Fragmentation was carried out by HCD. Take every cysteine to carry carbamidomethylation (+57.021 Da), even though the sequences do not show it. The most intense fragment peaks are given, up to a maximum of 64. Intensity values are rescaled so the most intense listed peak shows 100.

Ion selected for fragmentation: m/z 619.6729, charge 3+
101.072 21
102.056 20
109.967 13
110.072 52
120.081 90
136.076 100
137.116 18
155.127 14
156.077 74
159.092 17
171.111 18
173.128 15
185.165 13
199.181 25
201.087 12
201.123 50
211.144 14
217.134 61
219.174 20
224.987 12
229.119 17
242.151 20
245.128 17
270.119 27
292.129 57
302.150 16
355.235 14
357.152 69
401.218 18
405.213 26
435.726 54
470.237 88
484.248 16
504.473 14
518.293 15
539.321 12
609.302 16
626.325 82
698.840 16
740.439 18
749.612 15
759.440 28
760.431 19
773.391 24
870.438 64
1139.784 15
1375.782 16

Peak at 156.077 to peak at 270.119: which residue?
The observed gap, 114.042, agrees with the residue mass of asparagine (N), 114.043.

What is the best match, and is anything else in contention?
YQLLQLVEPFGVISNH
Confidence: very strong, 99%
Lower-ranked matches: none

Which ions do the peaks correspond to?
ion	m/z
y1 +H	156.077
y2 +N	270.119
y3 +S	357.152
y4 +I	470.237
y6 +GV	626.325
y7 +F	773.391
y8 +P	870.438
y8++	435.726
b2 +YQ	292.129
b3 +L	405.213
b4 +L	518.293
b6 +QL	759.440
y6-NH3	609.302
int IS-CO	173.128
int IS	201.123
int PF-CO	217.134
int VE	229.119
int QL	242.151
int PF	245.128
int PFG	302.150
int QLL	355.235
int PFGV	401.218
imm Q	101.072
imm E	102.056
imm H	110.072
imm F	120.081
imm Y	136.076